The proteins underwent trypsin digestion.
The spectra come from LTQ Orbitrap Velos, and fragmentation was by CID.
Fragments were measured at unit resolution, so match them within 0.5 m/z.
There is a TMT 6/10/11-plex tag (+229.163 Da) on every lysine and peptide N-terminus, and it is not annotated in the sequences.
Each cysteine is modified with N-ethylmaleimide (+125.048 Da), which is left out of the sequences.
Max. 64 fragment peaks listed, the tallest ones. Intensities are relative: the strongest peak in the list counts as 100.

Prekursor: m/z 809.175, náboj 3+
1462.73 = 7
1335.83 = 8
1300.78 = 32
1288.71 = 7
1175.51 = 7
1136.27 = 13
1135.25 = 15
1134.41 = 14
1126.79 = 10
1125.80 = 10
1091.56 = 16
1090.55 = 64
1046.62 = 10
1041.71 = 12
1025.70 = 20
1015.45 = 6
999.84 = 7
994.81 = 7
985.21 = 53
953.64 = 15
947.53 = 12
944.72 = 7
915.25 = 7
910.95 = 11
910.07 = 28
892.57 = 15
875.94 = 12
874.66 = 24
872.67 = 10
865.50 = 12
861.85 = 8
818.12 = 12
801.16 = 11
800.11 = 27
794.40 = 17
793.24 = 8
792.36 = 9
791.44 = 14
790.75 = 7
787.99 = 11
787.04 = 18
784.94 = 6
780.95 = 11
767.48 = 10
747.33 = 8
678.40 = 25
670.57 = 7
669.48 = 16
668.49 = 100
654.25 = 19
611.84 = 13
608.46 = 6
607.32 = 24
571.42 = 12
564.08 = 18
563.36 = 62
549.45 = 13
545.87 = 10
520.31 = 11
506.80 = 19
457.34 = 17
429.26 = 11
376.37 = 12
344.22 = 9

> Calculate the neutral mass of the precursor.
2424.503 Da, which is the difference m/z − 1.00728 multiplied by 3.

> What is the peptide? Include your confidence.
NLPTKIPLPTTLASGSK
Posterior probability: 99%
Runners-up: none found

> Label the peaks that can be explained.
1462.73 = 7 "none"
1335.83 = 8 "b_8"
1300.78 = 32 "y_11"
1288.71 = 7 "none"
1175.51 = 7 "none"
1136.27 = 13 "none"
1135.25 = 15 "none"
1134.41 = 14 "none"
1126.79 = 10 "none"
1125.80 = 10 "b_6"
1091.56 = 16 "y_9+i"
1090.55 = 64 "y_9"
1046.62 = 10 "none"
1041.71 = 12 "y_16²⁺"
1025.70 = 20 "b_16²⁺"
1015.45 = 6 "none"
999.84 = 7 "none"
994.81 = 7 "none"
985.21 = 53 "y_15²⁺"
953.64 = 15 "b_14²⁺"
947.53 = 12 "none"
944.72 = 7 "b_14-H2O²⁺"
915.25 = 7 "none"
910.95 = 11 "none"
910.07 = 28 "b_13²⁺"
892.57 = 15 "y_7"
875.94 = 12 "none"
874.66 = 24 "b_12²⁺"
872.67 = 10 "none"
865.50 = 12 "none"
861.85 = 8 "none"
818.12 = 12 "b_11²⁺"
801.16 = 11 "none"
800.11 = 27 "none"
794.40 = 17 "none"
793.24 = 8 "none"
792.36 = 9 "y_6+i"
791.44 = 14 "y_6"
790.75 = 7 "none"
787.99 = 11 "none"
787.04 = 18 "none"
784.94 = 6 "none"
780.95 = 11 "none"
767.48 = 10 "b_10²⁺"
747.33 = 8 "none"
678.40 = 25 "y_5"
670.57 = 7 "none"
669.48 = 16 "none"
668.49 = 100 "b_8²⁺"
654.25 = 19 "none"
611.84 = 13 "b_7²⁺"
608.46 = 6 "y_4+i"
607.32 = 24 "y_4"
571.42 = 12 "none"
564.08 = 18 "none"
563.36 = 62 "b_6²⁺"
549.45 = 13 "none"
545.87 = 10 "y_9²⁺"
520.31 = 11 "y_3"
506.80 = 19 "b_5²⁺"
457.34 = 17 "b_2"
429.26 = 11 "a_2"
376.37 = 12 "y_1"
344.22 = 9 "b_1"